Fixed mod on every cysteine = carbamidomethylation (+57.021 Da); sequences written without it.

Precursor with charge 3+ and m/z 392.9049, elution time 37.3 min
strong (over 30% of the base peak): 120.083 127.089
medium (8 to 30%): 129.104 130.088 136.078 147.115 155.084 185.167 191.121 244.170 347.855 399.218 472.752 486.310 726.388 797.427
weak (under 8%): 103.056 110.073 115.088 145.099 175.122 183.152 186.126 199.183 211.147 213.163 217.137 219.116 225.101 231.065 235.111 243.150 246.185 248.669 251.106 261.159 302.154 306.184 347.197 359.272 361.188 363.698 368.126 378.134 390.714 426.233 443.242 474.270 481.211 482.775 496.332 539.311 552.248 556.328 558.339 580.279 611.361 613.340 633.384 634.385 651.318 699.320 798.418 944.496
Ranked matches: {"VLLASHLGRPN": "90%"}
Formula: C52H89N17O14; Intensity explained: 8%; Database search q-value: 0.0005; Specificity: one end was not made by the enzyme; Stretches of unproven order: V1-L2, G8-N11
Peak assignments:
immonium H 110.07
a2 185.17
b2 213.16
y6^2 347.20
y7^2 390.71
y8^2 426.23
y4 443.24
y9^2 482.78
y5 556.33

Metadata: Sample details: material: bacterial cells; medium: meat simulation medium; time: exponential growth phase. Proteolysis: trypsin. Mass spectrometer: Q Exactive HF-X. Fragmentation method: HCD.